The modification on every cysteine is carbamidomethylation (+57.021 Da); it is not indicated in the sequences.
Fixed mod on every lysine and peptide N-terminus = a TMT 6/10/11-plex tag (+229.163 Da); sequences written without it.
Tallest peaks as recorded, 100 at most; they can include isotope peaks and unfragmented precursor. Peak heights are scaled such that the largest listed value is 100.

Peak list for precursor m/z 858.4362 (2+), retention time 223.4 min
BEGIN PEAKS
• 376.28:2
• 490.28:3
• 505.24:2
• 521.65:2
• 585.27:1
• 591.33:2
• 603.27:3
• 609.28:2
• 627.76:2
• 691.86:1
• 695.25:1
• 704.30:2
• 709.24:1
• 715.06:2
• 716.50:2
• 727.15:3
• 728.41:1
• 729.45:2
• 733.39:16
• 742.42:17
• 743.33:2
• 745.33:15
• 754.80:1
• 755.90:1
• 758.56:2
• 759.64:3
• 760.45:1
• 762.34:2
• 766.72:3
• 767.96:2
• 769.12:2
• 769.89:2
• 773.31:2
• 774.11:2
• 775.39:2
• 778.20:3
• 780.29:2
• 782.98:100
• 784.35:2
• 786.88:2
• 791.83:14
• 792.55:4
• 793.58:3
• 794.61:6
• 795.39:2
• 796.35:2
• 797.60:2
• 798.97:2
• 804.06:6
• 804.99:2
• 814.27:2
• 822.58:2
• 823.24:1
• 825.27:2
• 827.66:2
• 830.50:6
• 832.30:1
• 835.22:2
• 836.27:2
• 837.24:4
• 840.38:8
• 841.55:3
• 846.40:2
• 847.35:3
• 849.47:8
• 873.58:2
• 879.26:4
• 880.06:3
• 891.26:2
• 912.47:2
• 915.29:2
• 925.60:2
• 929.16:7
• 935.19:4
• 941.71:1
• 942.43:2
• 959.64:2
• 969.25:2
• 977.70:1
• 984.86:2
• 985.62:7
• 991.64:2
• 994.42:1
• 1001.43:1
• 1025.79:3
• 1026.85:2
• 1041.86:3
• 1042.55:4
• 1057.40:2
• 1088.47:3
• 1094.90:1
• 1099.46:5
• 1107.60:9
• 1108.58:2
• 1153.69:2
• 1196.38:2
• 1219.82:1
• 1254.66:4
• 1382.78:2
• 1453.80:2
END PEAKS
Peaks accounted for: y7+ (837.24), b8+ (1107.60), b9+ +F (1254.66), b10+ +Q (1382.78), prec-H2O++ (849.47), b8+ 13C (1108.58)
Best candidate: YGINTTDIFQTVD (high, 85%)
Modified residues: only the fixed ones | Elemental formula: C74[13C]4H119N16[15N]O26 | Monoisotopic mass: 1714.8617 Da | Share of listed intensity explained: 7% | Backbone bonds with an ion: 4 of 12 | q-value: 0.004 | Protein: Transgelin-2 (Tagln2, Q5XFX0) | Location: 103-115 | Species: Rattus norvegicus

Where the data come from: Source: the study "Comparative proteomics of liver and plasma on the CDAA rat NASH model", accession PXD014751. The sample originates from Rattus norvegicus. The sample: strain: Han Wistar (RjHan:WI); time: 12 weeks on diet; diet: CDAA and CSAA animals mixed in one TMT plex. Peptides were produced with trypsin as the protease. Mass spectrometer Orbitrap Fusion Lumos, fragmentation CID. The fragment scans are low resolution (about ±0.5 m/z).